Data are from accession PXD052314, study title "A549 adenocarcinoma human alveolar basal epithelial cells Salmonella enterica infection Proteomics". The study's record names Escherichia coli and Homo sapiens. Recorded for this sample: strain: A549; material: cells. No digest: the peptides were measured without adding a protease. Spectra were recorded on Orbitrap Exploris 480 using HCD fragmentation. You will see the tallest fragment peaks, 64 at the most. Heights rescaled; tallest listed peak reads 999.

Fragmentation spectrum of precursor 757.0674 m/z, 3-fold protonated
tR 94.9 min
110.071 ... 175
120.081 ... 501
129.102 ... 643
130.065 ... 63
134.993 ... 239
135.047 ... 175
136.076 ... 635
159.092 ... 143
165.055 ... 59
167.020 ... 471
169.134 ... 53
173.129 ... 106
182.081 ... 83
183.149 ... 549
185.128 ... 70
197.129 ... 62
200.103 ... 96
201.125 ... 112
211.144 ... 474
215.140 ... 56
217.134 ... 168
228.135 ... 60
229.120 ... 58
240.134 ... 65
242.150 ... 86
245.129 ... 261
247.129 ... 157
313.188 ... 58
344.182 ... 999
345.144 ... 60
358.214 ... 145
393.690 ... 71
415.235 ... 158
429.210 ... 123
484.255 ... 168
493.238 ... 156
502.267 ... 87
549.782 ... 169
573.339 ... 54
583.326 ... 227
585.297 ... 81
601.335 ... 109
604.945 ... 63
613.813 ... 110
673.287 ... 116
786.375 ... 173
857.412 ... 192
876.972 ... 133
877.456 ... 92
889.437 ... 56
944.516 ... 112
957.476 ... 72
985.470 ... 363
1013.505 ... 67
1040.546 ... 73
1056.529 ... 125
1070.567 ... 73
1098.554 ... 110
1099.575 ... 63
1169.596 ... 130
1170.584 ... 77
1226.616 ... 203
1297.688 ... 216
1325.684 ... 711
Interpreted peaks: imm. F = 120.081, int AGV = 228.135, y2-H2O = 229.120, int LAG = 242.150, y2 = 247.129, int LAQ = 313.188, y3 = 344.182, int PFL = 358.214, b8++ = 393.690, int PFLG = 415.235, b9++ = 429.210, b10++ = 493.238, int PFLGS = 502.267, b11++ = 549.782, b12++ = 585.297, int PFLGSV = 601.335, b13++ = 613.813, b7 = 673.287, b8 = 786.375, b9 = 857.412, y9 = 944.516, a10 = 957.476, b10 = 985.470, a11 = 1070.567, b11 = 1098.554, b12 = 1169.596, b13 = 1226.616, a14 = 1297.688, b14 = 1325.684
Best hit: SRGGGEELAQLAGVPFLGSVPLD, 90%
Modifications: none | Molecular formula: C100H161N27O33 | Mass error: +2.4 ppm | Matched intensity: 48% | Protein's organism: Homo sapiens | Neutral mass: 2268.180 Da | Residues whose order the peaks leave open: S1-E7, P15-V20, L22-D23